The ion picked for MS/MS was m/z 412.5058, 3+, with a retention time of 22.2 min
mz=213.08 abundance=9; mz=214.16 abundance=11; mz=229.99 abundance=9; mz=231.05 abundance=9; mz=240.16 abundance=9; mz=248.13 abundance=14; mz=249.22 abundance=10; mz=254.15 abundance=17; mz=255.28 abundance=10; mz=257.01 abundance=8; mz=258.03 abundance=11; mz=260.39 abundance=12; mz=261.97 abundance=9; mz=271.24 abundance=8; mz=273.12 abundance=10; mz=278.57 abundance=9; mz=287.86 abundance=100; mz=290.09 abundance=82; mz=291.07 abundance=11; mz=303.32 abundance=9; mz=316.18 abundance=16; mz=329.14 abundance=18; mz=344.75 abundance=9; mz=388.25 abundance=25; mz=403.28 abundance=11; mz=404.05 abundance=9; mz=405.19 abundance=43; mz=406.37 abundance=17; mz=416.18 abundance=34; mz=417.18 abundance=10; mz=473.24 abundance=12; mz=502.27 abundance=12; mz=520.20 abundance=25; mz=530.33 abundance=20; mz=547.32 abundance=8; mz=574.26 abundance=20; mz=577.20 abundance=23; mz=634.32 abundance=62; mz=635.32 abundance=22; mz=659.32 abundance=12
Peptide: GRDSWGGDDDR, probability 0.99
Modifications: none | Calculated mass: 1234.4963 Da | Error: -0.6 ppm | Share of listed intensity explained: 47% | Cleavages seen: 7 of 10 | Precursor neutral mass: 1234.496 Da | Residues the ladder does not order: G1-R2, S4-W5, D10-R11
Peak annotations: 290.09: y2 | 634.32: y6 | 405.19: y3 | 416.18: b4 or b8 2+ | 520.20: y4 | 577.20: y5 | 635.32: y6 isotope | 329.14: b3 | 406.37: y3 isotope | 659.32: b6 | 214.16: b2 | 273.12: y2-NH3

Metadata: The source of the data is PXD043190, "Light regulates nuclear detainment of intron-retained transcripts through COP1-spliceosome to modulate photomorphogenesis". Material from Arabidopsis thaliana was analysed. Conditions of this sample: genotype: DCS6 overexpression (YFP tag); treatment: immunoprecipitation bait DCS6 (YFP tag). Enzyme used for proteolysis: trypsin. Mass spectrometer Orbitrap Fusion, fragmentation HCD. Fragment m/z values are accurate only to about 0.5.